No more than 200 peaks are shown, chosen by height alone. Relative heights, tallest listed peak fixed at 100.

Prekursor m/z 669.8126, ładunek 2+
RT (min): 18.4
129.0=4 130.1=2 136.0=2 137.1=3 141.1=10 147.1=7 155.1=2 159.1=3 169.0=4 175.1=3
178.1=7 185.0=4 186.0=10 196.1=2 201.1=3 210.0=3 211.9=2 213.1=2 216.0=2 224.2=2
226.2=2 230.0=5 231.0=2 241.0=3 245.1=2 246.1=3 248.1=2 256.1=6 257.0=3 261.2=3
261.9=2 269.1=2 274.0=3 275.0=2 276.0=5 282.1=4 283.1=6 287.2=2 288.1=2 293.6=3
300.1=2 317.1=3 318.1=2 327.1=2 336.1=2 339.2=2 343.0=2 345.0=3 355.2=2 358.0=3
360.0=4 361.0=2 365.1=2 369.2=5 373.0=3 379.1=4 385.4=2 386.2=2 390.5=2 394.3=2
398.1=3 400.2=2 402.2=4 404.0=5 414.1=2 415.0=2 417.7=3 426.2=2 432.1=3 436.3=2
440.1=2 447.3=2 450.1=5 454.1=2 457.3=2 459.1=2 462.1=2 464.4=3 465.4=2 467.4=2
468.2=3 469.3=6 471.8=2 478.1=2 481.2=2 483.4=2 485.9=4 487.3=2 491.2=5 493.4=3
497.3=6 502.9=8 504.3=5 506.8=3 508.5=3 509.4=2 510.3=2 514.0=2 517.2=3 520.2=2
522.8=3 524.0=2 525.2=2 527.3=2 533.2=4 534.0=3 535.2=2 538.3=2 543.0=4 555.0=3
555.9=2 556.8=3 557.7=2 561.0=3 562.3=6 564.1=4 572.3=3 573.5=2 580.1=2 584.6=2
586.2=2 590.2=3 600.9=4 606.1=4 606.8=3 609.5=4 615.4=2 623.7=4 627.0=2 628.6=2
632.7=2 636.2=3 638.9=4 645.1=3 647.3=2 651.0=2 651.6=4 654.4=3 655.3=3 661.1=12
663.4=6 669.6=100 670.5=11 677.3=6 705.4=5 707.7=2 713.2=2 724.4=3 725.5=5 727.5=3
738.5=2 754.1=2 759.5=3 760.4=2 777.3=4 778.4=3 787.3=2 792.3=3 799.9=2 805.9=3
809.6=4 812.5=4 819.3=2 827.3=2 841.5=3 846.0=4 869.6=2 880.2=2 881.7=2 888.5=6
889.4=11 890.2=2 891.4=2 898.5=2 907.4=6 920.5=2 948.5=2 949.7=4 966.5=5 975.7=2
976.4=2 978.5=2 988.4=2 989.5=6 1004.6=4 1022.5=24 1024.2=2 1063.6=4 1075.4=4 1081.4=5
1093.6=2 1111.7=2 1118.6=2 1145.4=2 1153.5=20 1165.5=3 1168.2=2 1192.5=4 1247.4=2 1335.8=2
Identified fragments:
  147.1 y1 +K
  246.1 y2 +V
  491.2 y5 +SSA
  562.3 y6 +A
  677.3 y7 +D
  339.2 y7^2
  907.4 y9 +ET
  1022.5 y10 +D
  1153.5 y11 +M
  186.0 b1 +(cam)-K
  317.1 b2 +M
  432.1 b3 +D
  777.3 b6 +ETD
  1192.5 b11
  386.2 y4-H2O
  889.4 y9-H2O
  414.1 b3-H2O
  1075.4 b10-H2O
  533.2 a4
  661.1 parent-H2O^2
  890.2 y9-H2O 13C
Putative peptide: (cam)-KMDETDASSAVK, 85%
Modifications: carbamidomethylation on the N-terminus
Formula: C53H91N15O23S
Matched intensity: 18%
Protein's organism: Homo sapiens
Neutral mass: 1337.611 Da
Residues the ladder does not order: E4-T5, S8-A10

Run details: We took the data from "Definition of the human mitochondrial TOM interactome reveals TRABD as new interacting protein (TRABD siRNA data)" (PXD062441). Derived from Homo sapiens. The sample: strain: HEK293 Flp-In T-REx; material: whole cell lysate; medium: SILAC DMEM high glucose with 10% dialyzed FBS; time: 72 h after siRNA transfection; silac mix: TRABD siRNA versus non-targeting siRNA. Proteolytic enzyme: trypsin. How were the spectra acquired? On Orbitrap Ascend, using HCD. MS2 resolution: low (0.5 m/z tolerance).